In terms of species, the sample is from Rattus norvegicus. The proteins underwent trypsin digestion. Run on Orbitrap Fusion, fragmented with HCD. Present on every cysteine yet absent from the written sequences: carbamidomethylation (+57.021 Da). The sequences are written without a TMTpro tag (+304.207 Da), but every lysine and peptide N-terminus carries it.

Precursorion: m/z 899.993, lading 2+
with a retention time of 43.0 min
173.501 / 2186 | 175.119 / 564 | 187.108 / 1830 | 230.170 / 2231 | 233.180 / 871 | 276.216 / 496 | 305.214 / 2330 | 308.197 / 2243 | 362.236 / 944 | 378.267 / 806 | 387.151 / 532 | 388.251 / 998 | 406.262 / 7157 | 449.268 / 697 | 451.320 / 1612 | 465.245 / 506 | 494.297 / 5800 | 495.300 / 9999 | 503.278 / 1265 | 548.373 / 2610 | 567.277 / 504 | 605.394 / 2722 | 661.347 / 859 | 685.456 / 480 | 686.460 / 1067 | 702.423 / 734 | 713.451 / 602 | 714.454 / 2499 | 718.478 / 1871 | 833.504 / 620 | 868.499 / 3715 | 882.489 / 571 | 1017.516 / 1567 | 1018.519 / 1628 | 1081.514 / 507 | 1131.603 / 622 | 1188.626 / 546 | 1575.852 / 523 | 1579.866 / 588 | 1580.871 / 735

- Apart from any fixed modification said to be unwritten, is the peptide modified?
  Affirmative: oxidation on M1.

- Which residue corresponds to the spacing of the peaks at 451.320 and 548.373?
  Observed difference: 97.053. Matching residue: proline (P). Residue mass: 97.053.

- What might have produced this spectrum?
  M[Oxidation]DASIQDLGPK (0.99)

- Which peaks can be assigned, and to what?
  451.320 = y1 | 548.373 = y2 | 605.394 = y3 | 718.478 = y4 | 833.504 = y5 | 567.277 = b2 | 1081.514 = b7 | 503.278 = b2-CH4SO | 661.347 = b4-CH4SO | 1017.516 = b7-CH4SO | 305.214 = cleaved tag | 1018.519 = b7-CH4SO isotope

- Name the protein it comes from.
  TBC1 domain family member 24 (Tbc1d24, A0A0G2K5B0), residues 15 to 25.